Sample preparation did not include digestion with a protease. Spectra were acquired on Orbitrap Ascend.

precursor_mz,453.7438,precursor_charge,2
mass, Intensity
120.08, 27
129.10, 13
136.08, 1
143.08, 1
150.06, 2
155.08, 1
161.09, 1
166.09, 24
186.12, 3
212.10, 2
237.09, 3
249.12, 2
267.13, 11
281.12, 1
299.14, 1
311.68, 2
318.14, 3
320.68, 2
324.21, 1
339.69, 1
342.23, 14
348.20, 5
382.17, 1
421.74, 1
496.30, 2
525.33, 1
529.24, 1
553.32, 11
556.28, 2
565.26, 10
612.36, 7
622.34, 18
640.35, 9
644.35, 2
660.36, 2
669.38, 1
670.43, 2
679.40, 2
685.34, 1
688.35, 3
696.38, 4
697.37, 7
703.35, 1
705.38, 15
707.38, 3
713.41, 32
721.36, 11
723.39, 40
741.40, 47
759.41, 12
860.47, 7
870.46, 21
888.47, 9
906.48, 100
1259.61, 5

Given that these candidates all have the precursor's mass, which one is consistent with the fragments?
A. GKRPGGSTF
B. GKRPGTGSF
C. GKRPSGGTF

The answer is GKRPGGSTF, option A. Tally of matched b and y ions: 11 for A, 7 for B and 9 for C.

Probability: 99%
Annotated peaks:
immonium F 120.08
internal PG 155.08
y1 166.09
b2 186.12
internal PGG 212.10
y2-H2O 249.12
y2 267.13
internal PGGS 299.14
b7-H2O²⁺ 311.68
b7²⁺ 320.68
b3-H2O 324.21
b3 342.23
b5 496.30
a6 525.33
b6 553.32
y6 565.26
a7 612.36
b7-H2O 622.34
b7 640.35
y7-H2O 703.35
a8 713.41
y7 721.36
b8-H2O 723.39
b8 741.40
parent 906.48